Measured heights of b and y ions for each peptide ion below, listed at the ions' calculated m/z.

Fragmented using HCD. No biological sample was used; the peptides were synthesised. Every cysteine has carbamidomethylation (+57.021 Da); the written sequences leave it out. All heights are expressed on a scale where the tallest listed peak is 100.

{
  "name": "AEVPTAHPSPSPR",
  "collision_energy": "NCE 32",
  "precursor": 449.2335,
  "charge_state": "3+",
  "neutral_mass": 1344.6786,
  "msms": [[175.119, 3, "y1+"], [201.087, 58, "b2+"], [300.155, 4, "b3+"], [320.674, 4, "y6++"], [389.204, 13, "y7++"], [424.722, 4, "y8++"], [456.257, 8, "y4+"], [475.246, 6, "y9++"], [523.773, 68, "y10++"], [543.289, 7, "y5+"], [573.307, 14, "y11++"], [640.341, 100, "y6+"], [777.400, 10, "y7+"], [848.437, 6, "y8+"], [949.485, 5, "y9+"], [1046.538, 1, "y10+"]]
}

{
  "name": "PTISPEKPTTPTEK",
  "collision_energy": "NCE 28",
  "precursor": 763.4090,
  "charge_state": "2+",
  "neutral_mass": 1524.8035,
  "msms": [[199.108, 38, "b2+"], [312.192, 12, "b3+"], [399.224, 62, "b4+"], [474.256, 50, "y4+"], [564.301, 25, "y10++"], [607.817, 38, "y11++"], [664.359, 38, "y12++"], [714.883, 25, "y13++"], [753.414, 25, "b7+"], [773.404, 50, "y7+"], [901.499, 12, "y8+"], [1052.562, 25, "b10+"], [1127.594, 100, "y10+"], [1214.626, 50, "y11+"], [1327.710, 12, "y12+"]]
}

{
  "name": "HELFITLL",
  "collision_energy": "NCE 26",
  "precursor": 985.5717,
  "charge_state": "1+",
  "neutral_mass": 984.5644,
  "msms": [[267.109, 29, "b2+"], [380.193, 29, "b3+"], [527.261, 68, "b4+"], [640.345, 98, "b5+"], [741.393, 53, "b6+"], [854.477, 100, "b7+"]]
}

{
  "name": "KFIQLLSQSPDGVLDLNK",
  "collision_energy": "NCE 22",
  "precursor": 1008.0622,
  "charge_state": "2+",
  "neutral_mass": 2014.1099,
  "msms": [[147.113, 8, "y1+"], [261.156, 43, "y2+"], [276.171, 7, "b2+"], [374.240, 48, "y3+"], [389.255, 10, "b3+"], [489.267, 28, "y4+"], [517.313, 7, "b4+"], [602.351, 33, "y5+"], [630.397, 33, "b5+"], [743.481, 93, "b6+"], [758.441, 68, "y7+"], [935.009, 13, "b17++"], [944.015, 25, "y17++"], [958.572, 53, "b8+"], [970.520, 73, "y9+"], [1045.604, 67, "b9+"], [1057.552, 88, "y10+"], [1185.611, 27, "y11+"], [1257.684, 55, "b11+"], [1272.643, 100, "y12+"], [1385.727, 37, "y13+"], [1498.811, 10, "y14+"], [1526.858, 22, "b14+"], [1641.885, 28, "b15+"], [1754.969, 13, "b16+"]]
}

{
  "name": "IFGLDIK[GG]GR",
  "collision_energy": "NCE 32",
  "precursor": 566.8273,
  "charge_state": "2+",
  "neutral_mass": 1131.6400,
  "msms": [[175.119, 2, "y1+"], [232.140, 7, "y2+"], [261.160, 14, "b2+"], [294.185, 1, "y4++"], [318.181, 17, "b3+"], [408.240, 3, "y6++"], [436.751, 3, "y7++"], [474.278, 12, "y3+"], [510.285, 11, "y8++"], [546.292, 3, "b5+"], [587.362, 18, "y4+"], [702.389, 37, "y5+"], [815.473, 12, "y6+"], [872.495, 100, "y7+"], [1019.563, 27, "y8+"]]
}

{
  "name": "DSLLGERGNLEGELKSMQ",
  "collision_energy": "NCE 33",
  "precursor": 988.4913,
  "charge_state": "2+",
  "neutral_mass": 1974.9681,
  "msms": [[147.076, 82, "y1+"], [203.066, 8, "b2+"], [278.117, 17, "y2+"], [316.150, 22, "b3+"], [429.234, 8, "b4+"], [493.244, 50, "y4+"], [606.328, 23, "y5+"], [685.831, 14, "b13++"], [742.373, 8, "b14++"], [771.400, 22, "b7+"], [792.392, 17, "y7+"], [806.420, 9, "b15++"], [828.421, 7, "b8+"], [849.936, 100, "b16++"], [915.457, 25, "b17++"], [930.978, 14, "y17++"], [942.464, 27, "b9+"], [1055.548, 25, "b10+"], [1184.591, 49, "b11+"], [1241.612, 22, "b12+"], [1370.655, 84, "b13+"], [1483.739, 29, "b14+"]]
}

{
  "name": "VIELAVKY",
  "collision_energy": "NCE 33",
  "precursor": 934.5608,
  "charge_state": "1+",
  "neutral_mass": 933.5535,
  "msms": [[182.081, 3, "y1+"], [213.160, 42, "b2+"], [310.176, 55, "y2+"], [342.202, 98, "b3+"], [409.245, 24, "y3+"], [455.286, 55, "b4+"], [480.282, 16, "y4+"], [526.324, 100, "b5+"], [593.366, 13, "y5+"], [625.392, 21, "b6+"], [722.408, 11, "y6+"], [753.487, 3, "b7+"]]
}

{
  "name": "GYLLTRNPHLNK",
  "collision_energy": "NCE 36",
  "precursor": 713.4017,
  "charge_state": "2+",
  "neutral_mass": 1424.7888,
  "msms": [[147.113, 68, "y1+"], [221.092, 78, "b2+"], [261.156, 100, "y2+"], [334.176, 65, "b3+"], [374.240, 51, "y3+"], [526.785, 90, "b9++"], [583.327, 22, "b10++"], [608.352, 18, "y5+"], [640.349, 19, "b11++"], [704.409, 46, "b6+"], [818.452, 98, "b7+"], [915.505, 13, "b8+"], [979.543, 46, "y8+"], [1052.564, 79, "b9+"], [1092.627, 23, "y9+"]]
}

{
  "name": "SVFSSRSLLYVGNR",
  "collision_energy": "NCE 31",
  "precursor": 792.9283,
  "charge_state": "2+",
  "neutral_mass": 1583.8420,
  "msms": [[175.119, 100, "y1+"], [187.108, 56, "b2+"], [334.176, 24, "b3+"], [346.183, 60, "y3+"], [421.208, 8, "b4+"], [445.252, 44, "y4+"], [608.315, 64, "y5+"], [664.341, 28, "b6+"], [699.878, 20, "y12++"], [721.399, 36, "y6+"], [751.373, 12, "b7+"], [834.483, 32, "y7+"], [864.457, 20, "b8+"], [921.515, 80, "y8+"], [977.541, 48, "b9+"], [1140.605, 64, "b10+"], [1239.673, 44, "b11+"], [1296.695, 24, "b12+"], [1410.738, 52, "b13+"]]
}